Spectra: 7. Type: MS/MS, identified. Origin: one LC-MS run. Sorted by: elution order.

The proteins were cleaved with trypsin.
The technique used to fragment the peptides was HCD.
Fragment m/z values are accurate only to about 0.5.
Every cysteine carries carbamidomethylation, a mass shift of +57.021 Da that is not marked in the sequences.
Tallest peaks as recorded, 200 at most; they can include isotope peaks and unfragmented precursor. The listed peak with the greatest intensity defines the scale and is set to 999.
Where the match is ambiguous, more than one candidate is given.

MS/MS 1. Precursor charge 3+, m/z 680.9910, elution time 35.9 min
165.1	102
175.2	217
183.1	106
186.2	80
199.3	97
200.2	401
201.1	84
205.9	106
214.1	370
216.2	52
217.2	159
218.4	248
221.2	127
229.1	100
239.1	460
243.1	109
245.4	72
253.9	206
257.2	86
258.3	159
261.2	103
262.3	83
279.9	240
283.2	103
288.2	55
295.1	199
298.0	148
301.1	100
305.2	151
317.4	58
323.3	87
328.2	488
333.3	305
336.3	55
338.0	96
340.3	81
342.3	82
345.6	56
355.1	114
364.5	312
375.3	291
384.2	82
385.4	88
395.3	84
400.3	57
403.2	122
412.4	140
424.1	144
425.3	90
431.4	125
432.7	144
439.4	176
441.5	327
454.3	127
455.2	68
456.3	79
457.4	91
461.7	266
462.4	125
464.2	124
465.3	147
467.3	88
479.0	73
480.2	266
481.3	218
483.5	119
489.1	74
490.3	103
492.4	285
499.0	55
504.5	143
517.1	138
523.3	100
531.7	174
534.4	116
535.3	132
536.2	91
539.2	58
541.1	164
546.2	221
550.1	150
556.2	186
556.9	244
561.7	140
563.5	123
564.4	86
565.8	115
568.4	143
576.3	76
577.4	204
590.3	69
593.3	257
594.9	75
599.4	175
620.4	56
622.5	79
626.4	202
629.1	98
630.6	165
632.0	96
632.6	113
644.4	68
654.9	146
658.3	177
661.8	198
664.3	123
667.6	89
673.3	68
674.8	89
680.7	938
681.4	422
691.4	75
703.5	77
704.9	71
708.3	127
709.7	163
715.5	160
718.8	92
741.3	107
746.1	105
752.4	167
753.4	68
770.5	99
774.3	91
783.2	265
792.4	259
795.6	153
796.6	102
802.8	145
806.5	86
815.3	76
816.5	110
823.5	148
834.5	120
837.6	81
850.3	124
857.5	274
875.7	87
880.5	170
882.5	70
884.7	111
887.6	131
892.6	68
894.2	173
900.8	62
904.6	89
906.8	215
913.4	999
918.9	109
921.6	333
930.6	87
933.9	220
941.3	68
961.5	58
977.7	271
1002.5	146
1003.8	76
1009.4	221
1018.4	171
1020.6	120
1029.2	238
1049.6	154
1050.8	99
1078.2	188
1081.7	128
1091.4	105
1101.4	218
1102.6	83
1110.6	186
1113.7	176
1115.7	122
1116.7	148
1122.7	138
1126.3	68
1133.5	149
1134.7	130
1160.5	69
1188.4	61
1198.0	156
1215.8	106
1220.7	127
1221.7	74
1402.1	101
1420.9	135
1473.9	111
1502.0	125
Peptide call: AQQLQAEHDQALDTETSR, probability 99%
Marked peaks: 175.2 y1+, 183.1 b2-NH3+, 200.2 b2+, 262.3 y2+, 328.2 b3+, 492.4 y4+, 568.4 y10++, 576.3 y5-NH3+, 593.3 y5+, 622.5 b6-H2O+, 667.6 b12++, 691.4 y6-NH3+, 708.3 y6+, 752.4 b7-NH3+, 753.4 b7-NH3+ iso1, 857.5 y15++, 892.6 y8+, 921.6 y16++, 1020.6 y9+, 1220.7 b11+, 1221.7 b11+ iso1

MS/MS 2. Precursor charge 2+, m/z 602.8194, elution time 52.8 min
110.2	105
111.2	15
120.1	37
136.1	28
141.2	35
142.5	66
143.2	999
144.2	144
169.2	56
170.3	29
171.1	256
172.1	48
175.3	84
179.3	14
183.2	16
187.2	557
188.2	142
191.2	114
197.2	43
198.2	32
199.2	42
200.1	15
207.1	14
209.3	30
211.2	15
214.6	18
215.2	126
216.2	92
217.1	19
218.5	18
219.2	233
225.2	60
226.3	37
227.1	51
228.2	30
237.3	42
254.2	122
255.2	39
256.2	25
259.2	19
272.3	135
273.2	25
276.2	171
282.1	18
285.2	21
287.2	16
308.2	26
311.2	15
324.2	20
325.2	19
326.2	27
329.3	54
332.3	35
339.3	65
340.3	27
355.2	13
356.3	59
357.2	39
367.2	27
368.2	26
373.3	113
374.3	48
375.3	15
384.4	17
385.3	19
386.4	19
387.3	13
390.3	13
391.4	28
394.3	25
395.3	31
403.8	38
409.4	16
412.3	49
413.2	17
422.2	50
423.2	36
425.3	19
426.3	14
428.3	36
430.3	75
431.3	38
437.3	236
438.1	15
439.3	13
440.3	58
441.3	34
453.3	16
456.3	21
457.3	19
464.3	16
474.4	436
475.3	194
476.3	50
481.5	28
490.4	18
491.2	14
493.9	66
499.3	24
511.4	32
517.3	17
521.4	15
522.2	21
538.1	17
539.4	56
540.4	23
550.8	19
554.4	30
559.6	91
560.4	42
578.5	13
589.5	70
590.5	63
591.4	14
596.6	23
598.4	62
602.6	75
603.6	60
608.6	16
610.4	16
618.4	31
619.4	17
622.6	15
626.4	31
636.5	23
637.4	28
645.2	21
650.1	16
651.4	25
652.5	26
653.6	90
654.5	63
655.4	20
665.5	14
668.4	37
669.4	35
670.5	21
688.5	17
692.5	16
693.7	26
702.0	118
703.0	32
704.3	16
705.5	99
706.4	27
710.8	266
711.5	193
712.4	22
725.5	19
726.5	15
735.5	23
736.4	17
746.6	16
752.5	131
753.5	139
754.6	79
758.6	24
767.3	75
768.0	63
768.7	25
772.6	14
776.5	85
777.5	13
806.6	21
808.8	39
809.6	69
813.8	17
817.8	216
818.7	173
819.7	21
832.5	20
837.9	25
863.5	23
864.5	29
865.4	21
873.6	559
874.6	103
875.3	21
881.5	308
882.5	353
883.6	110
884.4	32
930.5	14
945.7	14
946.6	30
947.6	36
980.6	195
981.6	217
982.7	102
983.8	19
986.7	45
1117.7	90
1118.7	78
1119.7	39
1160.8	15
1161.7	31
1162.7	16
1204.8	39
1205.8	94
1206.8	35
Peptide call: AFLPASQVDTR, probability 90%
Marked peaks: 120.1 Imm-F, 175.3 y1+, 191.2 a2+, 219.2 b2+, 276.2 y2+, 332.3 b3+, 373.3 y3-H2O+, 437.3 y8++, 618.4 y5+, 705.5 y6+, 706.4 y6+ iso1, 776.5 y7+, 777.5 y7+ iso1, 873.6 y8+, 874.6 y8+ iso1

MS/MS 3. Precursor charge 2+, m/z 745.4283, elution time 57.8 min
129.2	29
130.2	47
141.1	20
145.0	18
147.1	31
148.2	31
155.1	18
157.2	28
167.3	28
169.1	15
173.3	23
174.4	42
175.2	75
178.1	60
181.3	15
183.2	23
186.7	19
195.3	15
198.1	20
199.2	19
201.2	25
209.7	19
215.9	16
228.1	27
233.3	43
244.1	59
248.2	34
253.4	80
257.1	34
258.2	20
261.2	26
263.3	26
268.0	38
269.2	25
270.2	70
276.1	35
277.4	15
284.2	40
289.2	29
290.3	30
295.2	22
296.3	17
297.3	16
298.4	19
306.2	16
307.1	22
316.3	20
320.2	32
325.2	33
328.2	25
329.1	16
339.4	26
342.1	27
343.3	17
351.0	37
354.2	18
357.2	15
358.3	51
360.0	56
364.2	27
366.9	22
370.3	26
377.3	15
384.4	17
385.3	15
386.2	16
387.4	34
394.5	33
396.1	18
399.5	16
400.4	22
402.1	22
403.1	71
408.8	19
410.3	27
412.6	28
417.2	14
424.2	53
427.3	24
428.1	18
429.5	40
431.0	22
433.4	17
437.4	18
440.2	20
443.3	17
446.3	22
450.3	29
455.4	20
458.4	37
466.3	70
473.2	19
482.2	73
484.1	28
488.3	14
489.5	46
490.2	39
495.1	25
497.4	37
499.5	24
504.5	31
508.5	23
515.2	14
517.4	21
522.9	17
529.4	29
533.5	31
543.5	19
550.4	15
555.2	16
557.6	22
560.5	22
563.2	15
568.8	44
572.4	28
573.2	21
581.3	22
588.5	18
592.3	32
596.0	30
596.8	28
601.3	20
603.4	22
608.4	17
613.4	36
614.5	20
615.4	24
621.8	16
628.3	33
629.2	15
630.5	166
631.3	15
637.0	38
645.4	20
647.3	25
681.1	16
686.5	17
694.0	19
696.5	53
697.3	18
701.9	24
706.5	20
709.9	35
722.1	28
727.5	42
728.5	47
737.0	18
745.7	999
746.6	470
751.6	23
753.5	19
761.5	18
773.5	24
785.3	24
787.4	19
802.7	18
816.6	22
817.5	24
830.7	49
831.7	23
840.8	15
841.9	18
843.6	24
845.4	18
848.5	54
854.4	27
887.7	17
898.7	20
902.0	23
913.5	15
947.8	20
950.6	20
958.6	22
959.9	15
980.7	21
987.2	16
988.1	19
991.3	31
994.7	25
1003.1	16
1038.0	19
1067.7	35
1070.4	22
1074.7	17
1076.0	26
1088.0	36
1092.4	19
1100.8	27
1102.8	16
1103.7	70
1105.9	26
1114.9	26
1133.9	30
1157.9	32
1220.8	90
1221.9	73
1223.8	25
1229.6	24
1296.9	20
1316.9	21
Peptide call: IRPALEALAPAPDR, probability 90%
Marked peaks: 175.2 y1+, 270.2 b2+, 290.3 y2+, 339.4 a3+, 387.4 y3+, 410.3 a4+, 458.4 y4+, 555.2 y5+, 751.6 b7+, 1103.7 b11+, 1220.8 y12+, 1221.9 y12+ iso1

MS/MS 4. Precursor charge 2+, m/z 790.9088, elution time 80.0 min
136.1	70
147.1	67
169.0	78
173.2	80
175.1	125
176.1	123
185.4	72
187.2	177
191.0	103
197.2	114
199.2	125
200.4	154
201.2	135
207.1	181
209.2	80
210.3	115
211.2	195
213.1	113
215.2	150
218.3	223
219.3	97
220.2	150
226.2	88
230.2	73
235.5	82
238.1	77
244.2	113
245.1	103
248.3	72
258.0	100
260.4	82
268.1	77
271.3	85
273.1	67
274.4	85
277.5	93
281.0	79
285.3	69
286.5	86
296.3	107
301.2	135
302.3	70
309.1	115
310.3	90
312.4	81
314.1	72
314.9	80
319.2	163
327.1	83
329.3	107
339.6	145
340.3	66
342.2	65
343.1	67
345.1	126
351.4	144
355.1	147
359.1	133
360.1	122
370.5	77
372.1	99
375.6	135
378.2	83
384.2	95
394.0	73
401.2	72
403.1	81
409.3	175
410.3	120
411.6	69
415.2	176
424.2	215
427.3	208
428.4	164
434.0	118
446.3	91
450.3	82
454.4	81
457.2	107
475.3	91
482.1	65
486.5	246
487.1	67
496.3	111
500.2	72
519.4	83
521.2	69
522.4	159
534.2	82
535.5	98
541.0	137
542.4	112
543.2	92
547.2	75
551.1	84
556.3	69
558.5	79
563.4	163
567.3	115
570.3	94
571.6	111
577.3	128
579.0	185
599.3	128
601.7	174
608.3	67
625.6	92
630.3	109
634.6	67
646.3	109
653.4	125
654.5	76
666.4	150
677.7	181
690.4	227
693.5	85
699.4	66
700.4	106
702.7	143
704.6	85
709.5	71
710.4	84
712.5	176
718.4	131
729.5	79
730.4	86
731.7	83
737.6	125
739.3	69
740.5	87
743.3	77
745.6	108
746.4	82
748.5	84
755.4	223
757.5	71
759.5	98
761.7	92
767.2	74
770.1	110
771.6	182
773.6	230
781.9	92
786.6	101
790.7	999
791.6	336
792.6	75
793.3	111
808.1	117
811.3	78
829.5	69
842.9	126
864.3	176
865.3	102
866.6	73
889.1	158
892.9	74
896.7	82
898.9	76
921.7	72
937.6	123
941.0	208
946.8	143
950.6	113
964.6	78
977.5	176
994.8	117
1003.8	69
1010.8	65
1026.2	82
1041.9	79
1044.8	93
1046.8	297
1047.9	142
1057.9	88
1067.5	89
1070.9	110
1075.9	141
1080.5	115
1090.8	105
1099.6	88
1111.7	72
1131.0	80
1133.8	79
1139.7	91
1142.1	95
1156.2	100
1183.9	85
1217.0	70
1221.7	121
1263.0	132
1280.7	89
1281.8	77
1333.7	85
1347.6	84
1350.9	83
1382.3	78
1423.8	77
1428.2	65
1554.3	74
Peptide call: AQTSFGM[+15.9949]AAVDVIVR, probability 90%
Marked peaks: 175.1 y1+, 200.4 b2+, 274.4 y2+, 301.2 b3+, 486.5 y4+, 535.5 b5+, 601.7 y5+, 771.6 y7+, 781.9 precursor-H2O++, 842.9 y8+, 1046.8 y10+, 1047.9 y10+ iso1, 1280.7 y12+, 1281.8 y12+ iso1

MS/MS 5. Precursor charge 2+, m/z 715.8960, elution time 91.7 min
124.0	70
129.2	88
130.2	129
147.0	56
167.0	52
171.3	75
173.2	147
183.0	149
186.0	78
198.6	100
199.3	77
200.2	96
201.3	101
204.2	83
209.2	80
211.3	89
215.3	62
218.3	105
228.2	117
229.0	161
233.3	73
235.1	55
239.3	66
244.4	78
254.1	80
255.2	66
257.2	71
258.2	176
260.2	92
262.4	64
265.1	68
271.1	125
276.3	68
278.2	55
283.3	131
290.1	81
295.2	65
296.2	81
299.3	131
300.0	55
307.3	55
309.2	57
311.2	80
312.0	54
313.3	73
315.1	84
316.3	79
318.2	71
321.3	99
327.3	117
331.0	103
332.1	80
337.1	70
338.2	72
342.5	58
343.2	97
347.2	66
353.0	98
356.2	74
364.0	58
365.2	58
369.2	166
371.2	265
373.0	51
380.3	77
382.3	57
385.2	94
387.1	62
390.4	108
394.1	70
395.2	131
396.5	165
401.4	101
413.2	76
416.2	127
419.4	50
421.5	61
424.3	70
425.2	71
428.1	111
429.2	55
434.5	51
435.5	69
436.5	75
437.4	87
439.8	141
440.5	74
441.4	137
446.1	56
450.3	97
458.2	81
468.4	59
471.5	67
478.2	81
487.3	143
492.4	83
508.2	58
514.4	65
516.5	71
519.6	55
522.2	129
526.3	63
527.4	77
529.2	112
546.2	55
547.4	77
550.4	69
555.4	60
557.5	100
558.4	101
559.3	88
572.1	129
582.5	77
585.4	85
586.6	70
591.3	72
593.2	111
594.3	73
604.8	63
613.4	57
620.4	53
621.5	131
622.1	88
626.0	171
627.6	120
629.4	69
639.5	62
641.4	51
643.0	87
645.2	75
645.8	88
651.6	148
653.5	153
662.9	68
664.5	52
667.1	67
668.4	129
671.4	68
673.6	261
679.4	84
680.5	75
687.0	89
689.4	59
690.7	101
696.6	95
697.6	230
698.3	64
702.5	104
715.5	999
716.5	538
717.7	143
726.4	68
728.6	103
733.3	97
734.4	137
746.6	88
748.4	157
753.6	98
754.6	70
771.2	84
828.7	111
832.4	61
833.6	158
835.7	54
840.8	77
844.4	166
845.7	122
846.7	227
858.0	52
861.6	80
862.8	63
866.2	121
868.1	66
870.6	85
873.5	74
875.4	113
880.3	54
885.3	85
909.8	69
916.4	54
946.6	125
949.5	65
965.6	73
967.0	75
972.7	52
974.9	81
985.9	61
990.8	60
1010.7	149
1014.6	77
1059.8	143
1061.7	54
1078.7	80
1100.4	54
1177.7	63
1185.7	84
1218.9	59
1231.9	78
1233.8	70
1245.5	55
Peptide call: AQATLLSTLENAAK, probability 90%
Marked peaks: 147.0 y1+, 200.2 b2+, 218.3 y2+, 271.1 b3+, 468.4 b5-NH3+, 645.2 y6+, 746.6 y7+, 833.6 y8+, 946.6 y9+, 1059.8 y10+

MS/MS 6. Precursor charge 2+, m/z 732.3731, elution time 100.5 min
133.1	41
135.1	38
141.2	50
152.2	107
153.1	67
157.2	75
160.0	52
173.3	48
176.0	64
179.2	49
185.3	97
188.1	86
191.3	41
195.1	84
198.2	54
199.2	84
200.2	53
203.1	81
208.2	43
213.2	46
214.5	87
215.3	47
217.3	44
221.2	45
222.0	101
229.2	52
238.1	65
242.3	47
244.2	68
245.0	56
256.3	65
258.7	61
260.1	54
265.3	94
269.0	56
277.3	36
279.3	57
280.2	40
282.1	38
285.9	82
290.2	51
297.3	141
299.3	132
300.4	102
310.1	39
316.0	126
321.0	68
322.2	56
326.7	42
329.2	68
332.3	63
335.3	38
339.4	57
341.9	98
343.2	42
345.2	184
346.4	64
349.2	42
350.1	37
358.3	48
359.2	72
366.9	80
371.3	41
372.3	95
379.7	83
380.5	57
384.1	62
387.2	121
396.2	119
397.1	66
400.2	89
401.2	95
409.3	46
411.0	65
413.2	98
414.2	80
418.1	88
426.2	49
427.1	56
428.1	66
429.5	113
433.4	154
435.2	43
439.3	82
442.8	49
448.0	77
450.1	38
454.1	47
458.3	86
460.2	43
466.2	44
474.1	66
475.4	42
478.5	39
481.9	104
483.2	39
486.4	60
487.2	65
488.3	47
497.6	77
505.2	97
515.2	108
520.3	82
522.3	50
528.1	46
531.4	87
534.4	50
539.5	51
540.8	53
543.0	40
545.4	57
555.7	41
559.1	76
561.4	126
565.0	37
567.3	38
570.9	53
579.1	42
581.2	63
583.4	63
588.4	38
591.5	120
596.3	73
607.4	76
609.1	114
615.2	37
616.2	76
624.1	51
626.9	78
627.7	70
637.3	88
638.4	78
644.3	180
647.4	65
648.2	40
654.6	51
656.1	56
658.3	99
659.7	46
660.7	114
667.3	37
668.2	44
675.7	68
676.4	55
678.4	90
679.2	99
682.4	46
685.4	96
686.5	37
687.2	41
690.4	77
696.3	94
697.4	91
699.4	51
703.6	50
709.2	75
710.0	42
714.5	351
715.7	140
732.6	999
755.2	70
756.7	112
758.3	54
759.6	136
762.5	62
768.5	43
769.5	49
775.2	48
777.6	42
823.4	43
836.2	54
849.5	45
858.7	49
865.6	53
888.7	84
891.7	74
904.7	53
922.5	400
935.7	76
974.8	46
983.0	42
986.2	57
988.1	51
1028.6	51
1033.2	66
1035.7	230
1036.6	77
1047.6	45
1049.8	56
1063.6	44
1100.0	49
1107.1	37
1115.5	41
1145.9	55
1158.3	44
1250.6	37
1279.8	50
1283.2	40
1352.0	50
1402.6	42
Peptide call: LADELYDALDGLR, probability 99%
Marked peaks: 185.3 b2+, 345.2 y3+, 429.5 b4+, 460.2 y4+, 644.3 y6+, 759.6 y7+, 922.5 y8+, 1035.7 y9+, 1036.6 y9+ iso1, 1279.8 y11+

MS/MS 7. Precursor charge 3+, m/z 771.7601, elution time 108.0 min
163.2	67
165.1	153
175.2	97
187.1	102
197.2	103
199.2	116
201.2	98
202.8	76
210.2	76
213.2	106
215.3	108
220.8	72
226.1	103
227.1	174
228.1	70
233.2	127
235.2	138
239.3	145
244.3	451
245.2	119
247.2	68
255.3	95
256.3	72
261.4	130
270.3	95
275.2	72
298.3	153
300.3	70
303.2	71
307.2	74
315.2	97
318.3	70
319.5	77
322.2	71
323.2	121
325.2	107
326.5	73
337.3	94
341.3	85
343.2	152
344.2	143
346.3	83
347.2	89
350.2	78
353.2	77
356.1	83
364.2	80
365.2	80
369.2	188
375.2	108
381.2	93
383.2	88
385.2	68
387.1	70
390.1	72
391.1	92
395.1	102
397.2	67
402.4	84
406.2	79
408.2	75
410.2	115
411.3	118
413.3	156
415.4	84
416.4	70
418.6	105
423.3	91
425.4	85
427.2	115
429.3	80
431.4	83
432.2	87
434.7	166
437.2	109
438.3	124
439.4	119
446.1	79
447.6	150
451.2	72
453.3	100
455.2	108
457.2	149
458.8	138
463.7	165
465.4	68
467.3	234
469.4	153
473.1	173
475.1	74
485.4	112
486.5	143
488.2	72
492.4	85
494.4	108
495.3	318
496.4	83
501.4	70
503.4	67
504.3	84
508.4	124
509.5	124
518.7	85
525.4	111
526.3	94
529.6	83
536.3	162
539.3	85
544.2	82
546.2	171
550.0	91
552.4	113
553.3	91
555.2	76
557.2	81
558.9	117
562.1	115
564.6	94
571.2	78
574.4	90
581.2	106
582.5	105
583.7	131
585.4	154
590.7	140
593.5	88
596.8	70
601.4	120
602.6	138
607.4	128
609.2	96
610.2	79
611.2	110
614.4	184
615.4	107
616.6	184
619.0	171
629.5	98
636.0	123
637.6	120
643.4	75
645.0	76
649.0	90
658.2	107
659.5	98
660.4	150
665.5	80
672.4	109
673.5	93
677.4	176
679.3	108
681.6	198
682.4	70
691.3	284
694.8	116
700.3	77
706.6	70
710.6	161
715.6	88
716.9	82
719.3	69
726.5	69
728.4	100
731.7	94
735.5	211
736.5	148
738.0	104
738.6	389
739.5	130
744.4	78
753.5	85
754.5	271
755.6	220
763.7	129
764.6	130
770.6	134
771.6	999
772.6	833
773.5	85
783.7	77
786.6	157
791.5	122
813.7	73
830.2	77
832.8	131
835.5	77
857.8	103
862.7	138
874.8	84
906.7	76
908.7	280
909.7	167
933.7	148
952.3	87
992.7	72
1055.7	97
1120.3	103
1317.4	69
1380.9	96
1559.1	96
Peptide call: FIGFAVAGVAPEVM[+15.9949]GIGPVAAVPK, probability 99%
Marked peaks: 233.2 a2+ or b4++, 244.3 y2+, 261.4 b2+, 318.3 b3+, 343.2 y3+, 465.4 b4+, 485.4 y5+, 536.3 b5+, 681.6 y7+, 682.4 y7+ iso1, 691.3 y14++, 706.6 b7+, 726.5 y15++, 738.6 y8+, 739.5 y8+ iso1, 862.7 b9+, 908.7 y10+, 909.7 y10+ iso1, 933.7 b10+, 1055.7 y11+, 1380.9 y14+